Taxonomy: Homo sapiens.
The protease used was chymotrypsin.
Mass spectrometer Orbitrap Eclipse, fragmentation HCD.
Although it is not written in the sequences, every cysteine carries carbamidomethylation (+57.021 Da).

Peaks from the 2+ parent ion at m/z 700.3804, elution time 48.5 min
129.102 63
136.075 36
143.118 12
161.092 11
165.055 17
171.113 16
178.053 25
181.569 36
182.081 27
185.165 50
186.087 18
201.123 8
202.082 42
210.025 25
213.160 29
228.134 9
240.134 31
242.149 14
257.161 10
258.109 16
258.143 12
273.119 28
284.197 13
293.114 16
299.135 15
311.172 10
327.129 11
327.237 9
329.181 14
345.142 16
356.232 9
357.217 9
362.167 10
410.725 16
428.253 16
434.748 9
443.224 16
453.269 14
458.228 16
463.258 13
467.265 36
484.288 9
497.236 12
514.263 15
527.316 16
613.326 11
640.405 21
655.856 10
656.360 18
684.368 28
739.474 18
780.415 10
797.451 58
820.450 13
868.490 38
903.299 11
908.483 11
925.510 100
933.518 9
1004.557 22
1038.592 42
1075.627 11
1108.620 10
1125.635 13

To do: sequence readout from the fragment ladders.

The precursor m/z of 700.3804 at charge 2+ translates to a neutral mass of 1398.746 Da.

Reading from the N-terminal end, the b series starts at a proton (1.007):
b2 257.161: +256.154 = tentatively K + Q, order unknown
b3 356.232: +99.071 = V
b4 484.288: +128.056 = Q
b5 613.326: +129.038 = E
b6 684.368: +71.042 = A
b7 797.451: +113.083 = L/I
b8 868.490: +71.039 = A
b9 925.510: +57.020 = G
b10 1038.592: +113.082 = L/I
b11 1125.635: +87.043 = S
Last b -> MH+ - H2O (whole peptide): 256.11 = perhaps Q + Q

Putting the steps together: [256.154 Da]VQEALAGLS[256.11 Da]. This is not a full sequence. Any L could be I.

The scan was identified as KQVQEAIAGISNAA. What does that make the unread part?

256.154 Da is KQ, whose residues add up to 256.154.
256.11 Da is NAA, whose residues add up to 256.117.
Calculated mass 1398.747 Da; observed 1398.746 Da.

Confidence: very high
Marked peaks: {"161.092": "y2", "362.167": "y4", "257.161": "b2", "356.232": "b3", "484.288": "b4", "613.326": "b5", "684.368": "b6", "797.451": "b7", "868.490": "b8", "434.748": "b8++", "925.510": "b9", "463.258": "b9++", "1038.592": "b10", "1125.635": "b11", "655.856": "b13++", "258.109": "y3-NH3", "345.142": "y4-NH3", "458.228": "y5-NH3", "514.263": "y6-H2O", "240.134": "b2-NH3", "467.265": "b4-NH3", "908.483": "b9-NH3", "143.118": "int. GI-CO", "171.113": "int. GI", "186.087": "int. NA", "201.123": "int. IS", "202.082": "int. SN", "228.134": "int. QV", "242.149": "int. IAG", "258.143": "int. GIS", "273.119": "int. SNA", "329.181": "int. AGIS"}